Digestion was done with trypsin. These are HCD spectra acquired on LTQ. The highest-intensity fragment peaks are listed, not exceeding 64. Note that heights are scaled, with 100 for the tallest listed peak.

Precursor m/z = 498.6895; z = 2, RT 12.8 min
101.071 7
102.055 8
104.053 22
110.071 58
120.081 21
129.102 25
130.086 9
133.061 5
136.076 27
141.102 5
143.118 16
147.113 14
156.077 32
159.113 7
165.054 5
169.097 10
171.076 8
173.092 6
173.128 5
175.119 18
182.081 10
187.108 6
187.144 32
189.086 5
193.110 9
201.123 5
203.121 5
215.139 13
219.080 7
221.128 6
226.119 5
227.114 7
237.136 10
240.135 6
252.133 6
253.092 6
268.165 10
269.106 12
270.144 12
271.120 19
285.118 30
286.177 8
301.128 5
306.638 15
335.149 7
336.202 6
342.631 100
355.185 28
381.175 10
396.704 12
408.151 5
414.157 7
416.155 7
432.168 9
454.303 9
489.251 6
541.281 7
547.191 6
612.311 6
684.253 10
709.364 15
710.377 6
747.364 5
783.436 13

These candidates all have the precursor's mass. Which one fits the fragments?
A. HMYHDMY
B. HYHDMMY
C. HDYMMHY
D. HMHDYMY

The peptide is HMYHDMY (A). b and y ions matched in the spectrum: 7 for A, 5 for B, 5 for C and 5 for D.

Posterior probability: 0.90
Assigned peaks: 104.05 [imm M], 110.07 [imm H], 136.08 [imm Y], 182.08 [y1], 269.11 [b2], 285.12 [b4²⁺], 342.63 [b5²⁺], 408.15 [b6²⁺], 414.16 [b3-H2O], 416.16 [internal-YHD], 432.17 [b3], 547.19 [y4-H2O], 684.25 [b5]